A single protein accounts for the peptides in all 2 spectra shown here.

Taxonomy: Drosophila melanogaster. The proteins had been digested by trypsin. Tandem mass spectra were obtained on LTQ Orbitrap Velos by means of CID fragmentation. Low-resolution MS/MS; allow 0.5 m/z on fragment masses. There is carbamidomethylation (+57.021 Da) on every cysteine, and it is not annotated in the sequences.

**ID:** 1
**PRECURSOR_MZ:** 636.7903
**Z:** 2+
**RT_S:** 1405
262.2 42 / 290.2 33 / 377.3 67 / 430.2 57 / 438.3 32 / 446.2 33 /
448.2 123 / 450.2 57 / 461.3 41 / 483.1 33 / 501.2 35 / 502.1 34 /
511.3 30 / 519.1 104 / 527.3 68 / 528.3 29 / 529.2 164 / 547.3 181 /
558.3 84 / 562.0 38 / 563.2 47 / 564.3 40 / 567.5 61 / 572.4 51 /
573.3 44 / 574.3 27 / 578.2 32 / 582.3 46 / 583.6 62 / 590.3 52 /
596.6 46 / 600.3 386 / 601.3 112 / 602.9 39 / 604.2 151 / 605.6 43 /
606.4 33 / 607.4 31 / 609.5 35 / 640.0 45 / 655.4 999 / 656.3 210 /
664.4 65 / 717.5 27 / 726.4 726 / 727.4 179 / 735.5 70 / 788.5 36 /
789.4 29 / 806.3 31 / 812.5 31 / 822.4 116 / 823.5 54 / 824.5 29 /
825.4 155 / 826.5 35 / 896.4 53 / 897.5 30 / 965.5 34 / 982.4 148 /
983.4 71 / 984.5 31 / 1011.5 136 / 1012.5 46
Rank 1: TCDAVAPPPGCK (confidence 0.99)
Fragment ions: {"y4": 461.3, "y5": 558.3, "y6": 655.4, "y7": 726.4, "y8": 825.4, "y9": 896.4, "y10": 1011.5, "b2": 262.2, "b3": 377.3, "b4": 448.2, "b5": 547.3, "b8": 812.5, "y2-NH3": 290.2, "b4-H2O": 430.2, "b5-H2O": 529.2, "b6-H2O": 600.3, "a5": 519.1, "a6": 590.3, "b6-H2O M+1": 601.3, "y6 M+1": 656.3, "y7 M+1": 727.4, "y8 M+1": 826.5, "y9 M+1": 897.5, "y10 M+1": 1012.5}

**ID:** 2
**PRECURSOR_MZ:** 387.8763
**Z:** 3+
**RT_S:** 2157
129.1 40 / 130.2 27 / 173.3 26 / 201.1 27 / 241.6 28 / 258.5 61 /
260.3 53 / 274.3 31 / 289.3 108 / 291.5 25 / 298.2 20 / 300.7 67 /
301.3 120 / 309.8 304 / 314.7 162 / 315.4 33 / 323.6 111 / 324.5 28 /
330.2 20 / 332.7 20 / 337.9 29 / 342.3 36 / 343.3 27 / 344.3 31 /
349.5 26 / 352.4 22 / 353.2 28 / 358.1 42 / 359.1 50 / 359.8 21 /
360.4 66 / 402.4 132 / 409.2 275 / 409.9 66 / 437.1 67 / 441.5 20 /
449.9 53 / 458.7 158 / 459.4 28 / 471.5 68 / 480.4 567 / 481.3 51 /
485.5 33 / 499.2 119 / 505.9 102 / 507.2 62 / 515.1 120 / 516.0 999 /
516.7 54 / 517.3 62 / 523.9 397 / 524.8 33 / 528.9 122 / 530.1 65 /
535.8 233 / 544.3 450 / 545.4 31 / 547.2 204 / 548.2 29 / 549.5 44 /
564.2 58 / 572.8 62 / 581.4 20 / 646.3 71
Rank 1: QRDFVNINR (confidence 0.95)
Fragment ions: {"y2": 289.3, "y3": 402.4, "y4": 516.0, "b4": 547.2, "b5": 646.3, "b5^2": 323.6, "y4-NH3": 499.2, "b5-H2O^2": 314.7, "b4 M+1": 548.2}

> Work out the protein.
GEO09033p1 (BcDNA:LP01642, Q9VYV6).

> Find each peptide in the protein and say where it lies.
TCDAVAPPPGCK (78-89), QRDFVNINR (90-98).

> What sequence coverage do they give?
Coverage = 21/114 residues = 18%.